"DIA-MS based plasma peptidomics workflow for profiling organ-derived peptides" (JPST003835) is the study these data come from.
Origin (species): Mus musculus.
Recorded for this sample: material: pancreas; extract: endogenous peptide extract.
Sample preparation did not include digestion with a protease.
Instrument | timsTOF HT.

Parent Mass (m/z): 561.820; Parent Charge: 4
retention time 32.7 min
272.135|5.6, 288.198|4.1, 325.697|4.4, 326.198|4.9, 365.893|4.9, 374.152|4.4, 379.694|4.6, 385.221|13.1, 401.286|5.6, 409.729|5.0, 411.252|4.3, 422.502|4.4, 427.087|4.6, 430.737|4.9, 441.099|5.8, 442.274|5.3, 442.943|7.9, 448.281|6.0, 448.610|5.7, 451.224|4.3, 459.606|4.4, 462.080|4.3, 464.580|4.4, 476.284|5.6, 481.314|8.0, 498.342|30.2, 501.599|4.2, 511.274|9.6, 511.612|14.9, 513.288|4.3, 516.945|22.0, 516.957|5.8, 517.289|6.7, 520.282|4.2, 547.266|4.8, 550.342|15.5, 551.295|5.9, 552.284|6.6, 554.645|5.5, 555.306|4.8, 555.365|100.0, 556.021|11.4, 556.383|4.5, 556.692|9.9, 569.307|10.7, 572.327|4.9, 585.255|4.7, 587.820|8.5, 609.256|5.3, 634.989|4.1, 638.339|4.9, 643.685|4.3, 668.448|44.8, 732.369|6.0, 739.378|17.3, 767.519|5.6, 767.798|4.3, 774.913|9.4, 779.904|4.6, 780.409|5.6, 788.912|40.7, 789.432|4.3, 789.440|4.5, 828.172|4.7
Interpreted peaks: 272.14 -> b2 | 385.22 -> b3 | 401.29 -> y3 | 430.74 -> b7^2 | 476.28 -> y9-H2O^2 | 481.31 -> y4-NH3 | 498.34 -> y4 | 551.30 -> b5-H2O | 552.28 -> b5-NH3 | 555.37 -> y5 | 569.31 -> b5 | 587.82 -> b9^2 | 638.34 -> b10^2 | 668.45 -> y6 | 732.37 -> b6 | 739.38 -> b12^2 | 767.52 -> y7 | 779.90 -> b13-H2O^2 | 780.41 -> b13-NH3^2 | 788.91 -> b13^2
Candidates:
  RDIPSYKWKTDSVIGPIRL - very strong, 99%
PTMs: none | Molecular formula: C103H166N28O28 | Calculated monoisotopic mass: 2243.2426 Da | Matched intensity: 55% | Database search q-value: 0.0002 | Protein: CUB and zona pellucida-like domain-containing protein 1 (Cuzd1, P70412) | Species: Mus musculus | Residues the ladder does not order: R1-D2, P4-S5, W8-K9, D11-S12, I17-L19